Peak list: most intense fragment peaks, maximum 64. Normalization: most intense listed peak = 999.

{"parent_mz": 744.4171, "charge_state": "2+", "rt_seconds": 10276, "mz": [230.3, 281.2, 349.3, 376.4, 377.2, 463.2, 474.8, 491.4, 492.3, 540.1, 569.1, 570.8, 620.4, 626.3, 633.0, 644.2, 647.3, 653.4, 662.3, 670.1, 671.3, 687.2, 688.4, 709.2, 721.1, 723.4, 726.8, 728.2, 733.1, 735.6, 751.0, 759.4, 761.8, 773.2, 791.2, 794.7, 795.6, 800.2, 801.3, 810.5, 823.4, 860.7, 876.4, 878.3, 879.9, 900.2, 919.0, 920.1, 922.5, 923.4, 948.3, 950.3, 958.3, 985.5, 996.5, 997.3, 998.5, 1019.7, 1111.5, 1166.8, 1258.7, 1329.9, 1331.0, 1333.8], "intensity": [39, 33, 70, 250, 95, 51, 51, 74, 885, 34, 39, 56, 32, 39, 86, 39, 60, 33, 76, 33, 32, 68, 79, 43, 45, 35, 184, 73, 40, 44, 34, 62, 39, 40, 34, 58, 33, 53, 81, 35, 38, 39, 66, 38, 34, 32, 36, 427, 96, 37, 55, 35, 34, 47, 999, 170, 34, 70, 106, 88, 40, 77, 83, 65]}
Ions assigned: 996.5 y8; 1111.5 y9; 377.2 b1; 492.3 b2; 688.4 b4; 801.3 b5; 1019.7 b7; 1166.8 b8; 349.3 a1; 997.3 y8 13C
ID: [+229.1629]-FDPVIFAFFR, high
Error: +1.4 ppm
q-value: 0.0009
Species: Paratrimastix pyriformis

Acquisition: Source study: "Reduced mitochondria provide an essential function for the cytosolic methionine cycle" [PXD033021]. organism=Paratrimastix pyriformis. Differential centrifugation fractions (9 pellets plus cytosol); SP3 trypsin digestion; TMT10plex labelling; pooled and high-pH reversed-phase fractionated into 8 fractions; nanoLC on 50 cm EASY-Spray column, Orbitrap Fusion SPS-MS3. Sample details: material: cells; tmt channels: differential centrifugation subcellular fractions (LOPIT). Protease used: trypsin. Instrument: Orbitrap Fusion, CID. Fragments were measured at unit resolution, so match them within 0.5 m/z.